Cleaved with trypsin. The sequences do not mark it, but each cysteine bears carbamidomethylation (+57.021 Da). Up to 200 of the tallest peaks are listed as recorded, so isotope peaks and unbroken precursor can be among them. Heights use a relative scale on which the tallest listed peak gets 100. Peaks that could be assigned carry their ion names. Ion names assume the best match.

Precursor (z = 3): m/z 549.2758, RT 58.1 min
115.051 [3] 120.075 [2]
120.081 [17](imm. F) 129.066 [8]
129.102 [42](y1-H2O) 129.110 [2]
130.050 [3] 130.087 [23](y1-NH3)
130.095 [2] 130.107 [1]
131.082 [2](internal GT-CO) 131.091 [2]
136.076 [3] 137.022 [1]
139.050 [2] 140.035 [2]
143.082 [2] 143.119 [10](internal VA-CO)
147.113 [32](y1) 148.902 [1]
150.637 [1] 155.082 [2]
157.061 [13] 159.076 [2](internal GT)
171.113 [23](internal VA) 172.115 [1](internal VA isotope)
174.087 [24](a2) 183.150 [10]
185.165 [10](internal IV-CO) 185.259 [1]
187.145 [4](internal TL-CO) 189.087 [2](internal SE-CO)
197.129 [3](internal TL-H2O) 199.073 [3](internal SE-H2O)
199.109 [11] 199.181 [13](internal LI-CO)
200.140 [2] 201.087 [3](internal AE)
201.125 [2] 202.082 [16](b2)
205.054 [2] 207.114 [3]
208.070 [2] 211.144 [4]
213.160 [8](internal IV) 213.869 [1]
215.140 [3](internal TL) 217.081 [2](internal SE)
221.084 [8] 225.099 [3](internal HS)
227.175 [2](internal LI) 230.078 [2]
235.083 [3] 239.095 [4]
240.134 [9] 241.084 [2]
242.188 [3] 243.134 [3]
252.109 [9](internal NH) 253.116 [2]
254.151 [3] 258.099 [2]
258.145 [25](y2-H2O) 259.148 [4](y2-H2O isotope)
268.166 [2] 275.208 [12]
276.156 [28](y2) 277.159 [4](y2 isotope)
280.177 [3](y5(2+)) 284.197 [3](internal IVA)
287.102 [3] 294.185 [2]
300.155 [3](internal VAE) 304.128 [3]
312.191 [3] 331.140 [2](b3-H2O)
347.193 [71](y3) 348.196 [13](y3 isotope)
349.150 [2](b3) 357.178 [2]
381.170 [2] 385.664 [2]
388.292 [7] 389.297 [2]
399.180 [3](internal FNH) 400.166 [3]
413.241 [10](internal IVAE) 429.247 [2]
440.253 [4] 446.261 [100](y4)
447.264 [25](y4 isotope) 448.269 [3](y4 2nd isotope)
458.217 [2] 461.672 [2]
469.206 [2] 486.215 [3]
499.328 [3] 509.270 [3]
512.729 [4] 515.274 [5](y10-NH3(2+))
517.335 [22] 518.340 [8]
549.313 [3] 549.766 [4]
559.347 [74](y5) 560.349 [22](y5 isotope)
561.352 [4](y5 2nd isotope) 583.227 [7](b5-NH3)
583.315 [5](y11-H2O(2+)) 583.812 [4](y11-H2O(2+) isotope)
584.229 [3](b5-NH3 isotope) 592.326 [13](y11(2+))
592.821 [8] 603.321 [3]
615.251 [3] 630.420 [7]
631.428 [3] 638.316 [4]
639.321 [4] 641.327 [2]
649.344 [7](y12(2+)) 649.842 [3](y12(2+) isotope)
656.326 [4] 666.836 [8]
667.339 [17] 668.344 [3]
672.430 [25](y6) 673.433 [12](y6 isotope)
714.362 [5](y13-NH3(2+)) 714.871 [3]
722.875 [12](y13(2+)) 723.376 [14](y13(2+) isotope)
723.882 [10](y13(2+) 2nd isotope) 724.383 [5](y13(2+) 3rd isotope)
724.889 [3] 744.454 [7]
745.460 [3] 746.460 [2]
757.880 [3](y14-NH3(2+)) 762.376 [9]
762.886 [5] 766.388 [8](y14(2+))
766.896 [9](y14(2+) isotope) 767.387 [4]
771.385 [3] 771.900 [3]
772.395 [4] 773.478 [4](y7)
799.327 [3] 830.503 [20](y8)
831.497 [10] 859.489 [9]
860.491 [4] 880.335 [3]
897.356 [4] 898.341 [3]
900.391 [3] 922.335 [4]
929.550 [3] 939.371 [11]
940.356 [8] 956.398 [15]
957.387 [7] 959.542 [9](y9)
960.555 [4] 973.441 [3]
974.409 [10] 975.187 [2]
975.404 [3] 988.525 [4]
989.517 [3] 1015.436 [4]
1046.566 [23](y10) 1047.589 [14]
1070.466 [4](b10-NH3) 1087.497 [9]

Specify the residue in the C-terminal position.
K, that is, lysine.

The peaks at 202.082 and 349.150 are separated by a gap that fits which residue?
With a residue mass of 147.068, phenylalanine (F) matches the gap of 147.068.

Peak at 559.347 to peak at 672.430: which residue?
Observed difference: 113.083. Matching residue: leucine or isoleucine (L/I). Residue mass: 113.084.

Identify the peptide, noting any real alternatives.
NSFNHSEGTLIVAEK [99%]
Likely co-fragmented peptide: TPLGASEEDNIEIKK, charge 3, m/z 548.62; its peaks: 199.109 -> b2 | 275.208 -> y2 | 312.191 -> b3 | 388.292 -> y3 | 440.253 -> b5 | 517.335 -> y4 | 630.420 -> y5 | 656.326 -> b7 | 859.489 -> y7 | 900.391 -> b9